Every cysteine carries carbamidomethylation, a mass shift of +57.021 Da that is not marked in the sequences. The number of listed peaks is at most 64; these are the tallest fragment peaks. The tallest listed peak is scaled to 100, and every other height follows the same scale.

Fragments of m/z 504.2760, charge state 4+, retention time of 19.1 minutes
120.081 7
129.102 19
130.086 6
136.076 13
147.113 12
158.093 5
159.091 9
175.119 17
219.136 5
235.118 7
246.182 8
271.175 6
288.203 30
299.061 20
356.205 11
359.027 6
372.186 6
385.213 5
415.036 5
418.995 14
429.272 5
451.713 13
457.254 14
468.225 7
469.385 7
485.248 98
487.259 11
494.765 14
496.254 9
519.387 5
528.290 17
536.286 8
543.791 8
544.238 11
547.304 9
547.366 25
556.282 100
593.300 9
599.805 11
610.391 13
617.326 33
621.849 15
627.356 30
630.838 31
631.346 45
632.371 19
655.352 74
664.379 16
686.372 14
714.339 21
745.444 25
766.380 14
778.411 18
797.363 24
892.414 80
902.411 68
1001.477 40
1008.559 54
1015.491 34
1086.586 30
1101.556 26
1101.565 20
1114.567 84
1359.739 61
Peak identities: imm. F (120.081), y1-H2O (129.102), y1-NH3 (130.086), y1 (147.113), y2 (246.182), b3 (356.205), a4 (457.254), b4-NH3 (468.225), b4 (485.248), a5 (528.290), b5 (556.282), a6 (627.356), y11 2+ (630.838), b6 (655.352), y12 (1359.739)
Candidates, best first:
#1 RAQEAVVNGRPFSENLVK [good]
PTMs: none | Calculated monoisotopic mass: 2013.0756 Da | Precursor mass error: -0.3 ppm | Intensity explained: 33% | Cleavages seen: 7 of 17 | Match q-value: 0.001 | Source protein: ATP synthase gamma chain, chloroplastic (ATPC, P12113) | Residues: 67-84 | Stretches of unproven order: R1-Q3, N8-L16

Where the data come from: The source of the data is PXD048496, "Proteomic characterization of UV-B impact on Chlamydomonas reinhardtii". Sampled organism(s): Chlamydomonas reinhardtii. Sample conditions: material: cells, membrane-enriched pellet; treatment: UV-B; time: 16 h; medium: High Salt Medium. Proteins were proteolysed with trypsin. MS/MS acquired on Q Exactive HF.